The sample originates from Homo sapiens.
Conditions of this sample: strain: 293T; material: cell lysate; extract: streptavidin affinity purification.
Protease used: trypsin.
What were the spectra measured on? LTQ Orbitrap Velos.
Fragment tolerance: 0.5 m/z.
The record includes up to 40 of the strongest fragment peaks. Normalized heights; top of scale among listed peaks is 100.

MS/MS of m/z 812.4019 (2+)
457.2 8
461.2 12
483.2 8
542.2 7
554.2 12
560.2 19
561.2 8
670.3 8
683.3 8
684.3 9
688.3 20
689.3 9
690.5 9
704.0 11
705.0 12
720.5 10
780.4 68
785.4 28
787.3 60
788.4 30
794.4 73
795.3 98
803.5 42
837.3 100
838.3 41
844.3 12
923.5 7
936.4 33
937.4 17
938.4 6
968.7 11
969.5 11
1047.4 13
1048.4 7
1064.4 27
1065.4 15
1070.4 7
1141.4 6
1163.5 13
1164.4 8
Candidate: SPFEVQVGPEAGM(ox)QK(+4)
ID confidence: firm
Next best: none close
Modified residues: oxidation on M13 and a SILAC label on K15
Chemical formula: C70H106[2H]4N18O24S
Intensity explained: 69%
Cleavages seen: 9 of 14
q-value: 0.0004
Protein match: Filamin-B (FLNB, O75369)
Protein positions: 537-551
Order taken from the database: S1-P2, F3-E4, G12-K15
Fragment assignments: y4+ (483.2) | y5+ (554.2) | y6+ (683.3) | y7+ (780.4) | y8+ (837.3) | y9+ (936.4) | y10+ (1064.4) | y11+ (1163.5) | y13++ (720.5) | b4+ (461.2) | b5+ (560.2) | b6+ (688.3) | b7+ (787.3) | b8+ (844.3) | b10+ (1070.4) | b11+ (1141.4) | y10-NH3+ (1047.4) | b5-H2O+ (542.2) | b6-H2O+ (670.3) | b9-H2O+ (923.5) | p-H2O++ (803.5) | b5+ M+1 (561.2) | b6+ M+1 (689.3) | b7+ M+1 (788.4) | y8+ M+1 (838.3) | y9+ M+1 (937.4) | y10-NH3+ M+1 (1048.4) | y10+ M+1 (1065.4) | y11+ M+1 (1164.4)